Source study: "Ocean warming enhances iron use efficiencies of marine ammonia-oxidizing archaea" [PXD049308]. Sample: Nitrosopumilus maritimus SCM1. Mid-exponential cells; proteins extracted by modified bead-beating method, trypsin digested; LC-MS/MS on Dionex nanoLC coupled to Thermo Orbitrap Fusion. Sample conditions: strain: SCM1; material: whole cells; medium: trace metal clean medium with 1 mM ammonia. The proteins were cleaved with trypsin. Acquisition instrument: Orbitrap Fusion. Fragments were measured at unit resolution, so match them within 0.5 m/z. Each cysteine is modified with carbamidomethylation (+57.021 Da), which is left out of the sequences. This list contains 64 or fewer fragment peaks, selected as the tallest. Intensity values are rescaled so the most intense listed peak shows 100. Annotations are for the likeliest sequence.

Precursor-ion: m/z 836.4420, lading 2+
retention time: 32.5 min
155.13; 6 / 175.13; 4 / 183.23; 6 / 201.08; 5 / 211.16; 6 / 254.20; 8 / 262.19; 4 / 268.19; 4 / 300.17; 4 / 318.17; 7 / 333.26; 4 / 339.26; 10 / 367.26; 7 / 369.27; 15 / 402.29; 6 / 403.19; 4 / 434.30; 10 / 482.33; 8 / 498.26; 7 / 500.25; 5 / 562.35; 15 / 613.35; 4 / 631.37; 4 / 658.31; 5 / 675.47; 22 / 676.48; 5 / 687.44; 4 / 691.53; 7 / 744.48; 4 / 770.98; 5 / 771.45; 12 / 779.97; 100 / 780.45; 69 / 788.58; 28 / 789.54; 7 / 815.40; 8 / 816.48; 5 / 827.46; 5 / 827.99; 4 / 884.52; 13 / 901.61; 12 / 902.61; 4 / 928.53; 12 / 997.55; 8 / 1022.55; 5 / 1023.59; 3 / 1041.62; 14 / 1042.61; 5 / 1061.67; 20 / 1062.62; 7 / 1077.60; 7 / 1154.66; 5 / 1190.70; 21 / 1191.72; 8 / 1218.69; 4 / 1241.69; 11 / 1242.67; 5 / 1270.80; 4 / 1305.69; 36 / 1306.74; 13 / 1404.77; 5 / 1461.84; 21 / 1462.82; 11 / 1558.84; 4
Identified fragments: 175.13 -> y1 | 183.23 -> a2 | 211.16 -> b2 | 262.19 -> y2 | 268.19 -> b3 | 333.26 -> y3 | 339.26 -> a4 | 367.26 -> b4 | 434.30 -> y4 | 482.33 -> b5 | 562.35 -> y5 | 675.47 -> y6 | 676.48 -> y6 iso1 | 770.98 -> y14-H2O^2 | 771.45 -> b7 | 779.97 -> y14^2 | 788.58 -> y7 | 789.54 -> y7 iso1 | 827.46 -> prec-H2O^2 | 884.52 -> b8 | 901.61 -> y8 | 902.61 -> y8 iso1 | 997.55 -> b9 | 1061.67 -> y9 | 1062.62 -> y9 iso1 | 1190.70 -> y10 | 1191.72 -> y10 iso1 | 1305.69 -> y11 | 1306.74 -> y11 iso1 | 1404.77 -> y12 | 1461.84 -> y13 | 1462.82 -> y13 iso1 | 1558.84 -> y14
Likeliest peptide: IPGVDECIIIQTASR
Confidence: confident, 99%
Modifications: only the fixed ones
Molecular formula: C71H122N20O24S
Calculated monoisotopic mass: 1670.8662 Da
Error: +2.0 ppm
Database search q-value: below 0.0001
Source protein: Glutamyl-tRNA reductase (hemA, A9A333)
Residues: 41-55
Measured neutral mass: 1670.869 Da
Stretches of unproven order: none